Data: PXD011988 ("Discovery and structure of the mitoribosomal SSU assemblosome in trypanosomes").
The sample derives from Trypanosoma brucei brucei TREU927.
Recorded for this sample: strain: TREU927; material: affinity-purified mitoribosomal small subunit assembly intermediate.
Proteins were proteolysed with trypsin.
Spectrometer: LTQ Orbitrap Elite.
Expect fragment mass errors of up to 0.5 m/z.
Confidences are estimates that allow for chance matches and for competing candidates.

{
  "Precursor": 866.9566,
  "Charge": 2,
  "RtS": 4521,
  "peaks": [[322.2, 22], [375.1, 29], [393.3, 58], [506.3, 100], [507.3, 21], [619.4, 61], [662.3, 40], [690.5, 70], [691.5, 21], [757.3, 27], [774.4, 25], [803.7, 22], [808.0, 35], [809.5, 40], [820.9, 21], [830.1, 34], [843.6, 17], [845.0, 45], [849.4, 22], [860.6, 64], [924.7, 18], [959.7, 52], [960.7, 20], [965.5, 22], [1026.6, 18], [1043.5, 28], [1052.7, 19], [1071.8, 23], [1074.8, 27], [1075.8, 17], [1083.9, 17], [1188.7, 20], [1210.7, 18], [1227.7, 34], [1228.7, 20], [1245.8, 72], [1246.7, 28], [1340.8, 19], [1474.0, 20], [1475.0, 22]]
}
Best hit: VC[+57.0215]DLGNDVGLAILAFR
How sure: 0.99
Other possibilities: nothing close
Elemental formula: C76H125N21O23S
Theoretical neutral mass: 1731.8978 Da
Share of listed intensity explained: 71%
Bond coverage: 13 of 15
Protein's organism: Trypanosoma brucei
Residues the ladder does not order: V1-C2, F15-R16
Labelled peaks: 506.3 is y4, 1245.8 is y12, 690.5 is y6, 860.6 is y8, 619.4 is y5, 393.3 is y3, 959.7 is y9, 1227.7 is b12, 375.1 is b3, 1246.7 is y12 iso1, 1043.5 is b10, 1074.8 is y10, 757.3 is b7-NH3, 774.4 is b7, 803.7 is y7, 1475.0 is y14 iso1, 322.2 is y2, 691.5 is y6 iso1, 507.3 is y4 iso1, 960.7 is y9 iso1, 1474.0 is y14, 1188.7 is y11, 1340.8 is b13 or y13-H2O, 1210.7 is b12-NH3, 843.6 is y8-NH3, 1075.8 is y10 iso1